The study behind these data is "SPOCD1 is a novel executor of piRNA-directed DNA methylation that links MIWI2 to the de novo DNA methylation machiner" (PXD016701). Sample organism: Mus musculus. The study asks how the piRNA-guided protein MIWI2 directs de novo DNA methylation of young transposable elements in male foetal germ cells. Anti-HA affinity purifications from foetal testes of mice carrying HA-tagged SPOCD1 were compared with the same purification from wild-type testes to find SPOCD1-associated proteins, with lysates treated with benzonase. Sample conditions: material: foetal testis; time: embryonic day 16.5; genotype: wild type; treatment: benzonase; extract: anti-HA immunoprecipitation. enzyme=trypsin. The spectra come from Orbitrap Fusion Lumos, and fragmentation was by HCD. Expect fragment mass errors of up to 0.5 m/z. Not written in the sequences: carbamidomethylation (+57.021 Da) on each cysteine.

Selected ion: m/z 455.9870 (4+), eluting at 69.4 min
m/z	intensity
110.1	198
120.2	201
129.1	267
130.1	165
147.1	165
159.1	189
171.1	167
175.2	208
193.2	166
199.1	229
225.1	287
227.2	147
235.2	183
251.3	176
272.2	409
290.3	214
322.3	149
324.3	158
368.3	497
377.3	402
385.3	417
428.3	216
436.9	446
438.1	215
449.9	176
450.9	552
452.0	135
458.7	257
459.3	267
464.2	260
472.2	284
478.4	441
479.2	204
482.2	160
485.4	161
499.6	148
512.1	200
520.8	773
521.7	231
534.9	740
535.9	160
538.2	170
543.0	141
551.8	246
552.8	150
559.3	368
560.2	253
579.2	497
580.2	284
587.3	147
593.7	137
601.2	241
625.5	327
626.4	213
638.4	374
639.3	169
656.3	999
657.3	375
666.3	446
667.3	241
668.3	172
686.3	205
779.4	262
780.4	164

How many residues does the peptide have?
It contains 17 residues.

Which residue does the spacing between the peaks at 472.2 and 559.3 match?
For a gap of 87.1, the match is serine (S), with residue mass 87.0.

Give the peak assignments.
175.2 [y1], 385.3 [y3], 472.2 [y4], 559.3 [y5], 656.3 [y6], 377.3 [y7++], 225.1 [b2], 199.1 [b4++], 450.9 [b8++], 534.9 [b10++], 666.3 [b13-H2O++], 512.1 [b5 or b15+++], 110.1 [H immonium], 120.2 [F immonium], 657.3 [y6 iso1]

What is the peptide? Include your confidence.
SHDGDKFIPAPPSSPLR (very strong)

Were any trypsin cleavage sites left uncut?
The chain stayed uncut after K6, which makes 1.

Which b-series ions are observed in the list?
b2, b4, b8 and b10.

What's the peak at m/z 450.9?
Ion b8++ is the peak at m/z 450.9: the first 8 residues (SHDGDKFI), charge 2+.